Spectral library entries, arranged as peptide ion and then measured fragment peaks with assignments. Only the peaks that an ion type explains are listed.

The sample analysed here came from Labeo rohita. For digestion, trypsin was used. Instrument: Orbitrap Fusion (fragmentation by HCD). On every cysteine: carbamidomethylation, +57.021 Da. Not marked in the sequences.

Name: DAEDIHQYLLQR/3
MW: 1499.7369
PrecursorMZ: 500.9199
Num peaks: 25
102.054 9 immonium E
110.070 36 immonium H
136.075 16 immonium Y
159.075 100 a2
175.118 35 y1
187.070 31 b2
201.122 50 DI-CO internal
229.117 17 DI internal
245.076 8 ED internal
251.148 8 IH internal
266.122 9 HQ internal
286.147 7 y2-NH3
303.175 12 y2
366.174 8 DIH internal
416.259 32 y3
479.263 41 y7^2+
529.342 65 y4
535.804 10 y8^2+
536.305 10 y8^2+ isotope
593.315 14 y9^2+
648.833 18 y10-H2O^2+
657.837 17 y10^2+
692.402 40 y5
820.459 55 y6
957.513 16 y7
Estimated confidence: firm

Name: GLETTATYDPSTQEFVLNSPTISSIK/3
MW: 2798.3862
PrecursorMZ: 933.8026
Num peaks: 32
120.080 55 immonium F
129.101 9 y1-H2O
136.075 12 immonium Y
143.117 33 a2
147.112 20 y1
171.111 28 b2
185.091 13 PS internal
213.085 13 DP internal
215.137 8 TI internal
228.132 9 LN internal
230.112 13 TQ internal
258.106 12 QE internal
300.153 11 b3
401.201 13 b4
414.195 11 PSTQ internal
434.258 36 y4
484.236 18 b5-H2O
543.240 27 PSTQE internal
555.277 25 b6-H2O
573.283 21 b6
648.384 9 y6
690.307 19 PSTQEF internal
745.441 62 y7
819.385 16 b8-H2O
832.471 56 y8
929.491 18 y9-NH3
946.513 100 y9
1042.564 28 y10-NH3
1059.596 100 y10
1141.638 10 y11-NH3
1158.658 31 y11
1494.652 9 b14
Estimated confidence: firm

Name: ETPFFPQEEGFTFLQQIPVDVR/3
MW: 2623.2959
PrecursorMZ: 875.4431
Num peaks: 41
101.070 5 immonium Q
120.079 34 immonium F
175.118 8 y1
217.132 9 PF-CO internal
221.127 5 FT-CO internal
226.117 8 PQ internal
242.148 7 LQ internal
245.126 13 PF internal
249.122 5 FT internal
257.123 6 QQ internal
274.185 52 y2
293.170 9 y5^2+
310.138 7 b3-H2O
355.158 9 PQE internal
370.207 6 LQQ internal
389.213 7 y3
392.194 9 PFF internal
447.223 3 a4
457.207 7 b4-H2O
468.757 3 y8-H2O^2+
475.217 6 b4
484.199 9 PQEE internal
541.223 4 PQEEG internal
585.331 100 y5
594.292 6 a5
604.273 9 b5-H2O
617.302 4 PFFPQ internal
622.280 10 b5
698.416 30 y6
746.342 4 PFFPQE internal
809.444 7 y7-NH3
826.473 28 y7
937.504 10 y8-NH3
954.529 28 y8
976.437 5 b8
1067.602 10 y9
1162.512 10 b10
1214.679 6 y10
1315.719 5 y11
1392.602 4 b12-H2O
1393.614 4 b12-H2O isotope
Estimated confidence: firm

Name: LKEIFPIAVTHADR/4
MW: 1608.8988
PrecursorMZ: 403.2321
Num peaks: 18
110.070 15 immonium H
120.080 100 immonium F
175.117 30 y1
242.185 8 b2
249.622 14 y4^2+
282.180 19 PIA internal
290.145 7 y2
300.146 19 y5^2+
361.180 21 y3
371.226 19 b3
385.199 29 y7^2+
441.739 11 y8^2+
484.310 8 b4
498.238 20 y4
518.292 9 KEIF internal
599.285 46 y5
698.353 14 y6
769.389 47 y7
Estimated confidence: firm

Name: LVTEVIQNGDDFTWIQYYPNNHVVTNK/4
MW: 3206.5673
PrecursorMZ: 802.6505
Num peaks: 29
120.080 35 immonium F
129.101 14 y1-H2O
136.074 47 immonium Y
159.090 100 immonium W
185.164 36 a2
213.158 25 b2
261.153 14 y2
330.163 25 VTE internal
342.198 19 EVI internal
362.200 53 y3
364.147 12 DFT internal
425.236 16 b4-H2O
443.247 25 b4
461.269 17 y4
511.769 59 y9^2+
542.314 31 b5
562.272 17 PNNHV internal
593.300 25 y10^2+
655.398 15 b6
674.829 20 y11^2+
729.853 21 y12-H2O^2+
730.352 38 y12-NH3^2+
738.857 17 y12^2+
739.362 18 y12^2+ isotope
795.399 28 y13^2+
1022.527 90 y9
1184.566 13 b11
1185.583 31 y10
1348.643 22 y11
Estimated confidence: firm